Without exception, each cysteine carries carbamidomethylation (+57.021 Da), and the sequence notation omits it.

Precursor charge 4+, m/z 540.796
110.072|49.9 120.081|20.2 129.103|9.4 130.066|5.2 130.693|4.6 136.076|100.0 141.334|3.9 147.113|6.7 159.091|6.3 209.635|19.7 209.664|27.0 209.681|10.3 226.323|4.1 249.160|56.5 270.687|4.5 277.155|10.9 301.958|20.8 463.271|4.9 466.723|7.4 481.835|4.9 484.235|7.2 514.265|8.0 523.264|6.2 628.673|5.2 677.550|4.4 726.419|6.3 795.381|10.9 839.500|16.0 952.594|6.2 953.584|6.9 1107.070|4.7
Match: YLLGDHAGMIHLLVITHEK - 90%
Elemental formula: C99H158N26O26S; Calculated monoisotopic mass: 2159.1561 Da; Share of listed intensity explained: 61%; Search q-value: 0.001; Precursor neutral mass: 2159.155 Da; Residues whose order the peaks leave open: Y1-L2, L3-H11, V14-I15, T16-E18
Assigned peaks: 110.072 [imm(H)] | 129.103 [y1-H2O] | 130.066 [y2-NH3++] | 136.076 [imm(Y)] | 147.113 [y1] | 249.160 [a2] | 277.155 [b2] | 514.265 [y4] | 628.673 [y17+++] | 726.419 [y6] | 839.500 [y7] | 952.594 [y8]

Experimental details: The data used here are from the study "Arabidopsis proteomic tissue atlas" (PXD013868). The sample material stems from Arabidopsis thaliana. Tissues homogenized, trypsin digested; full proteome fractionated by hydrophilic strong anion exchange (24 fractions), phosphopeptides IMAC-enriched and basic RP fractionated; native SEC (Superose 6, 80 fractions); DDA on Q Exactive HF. Recorded for this sample: strain: Columbia-0; genotype: wild type. Digestion enzyme: trypsin. Fragmentation: HCD; instrument: Q Exactive HF.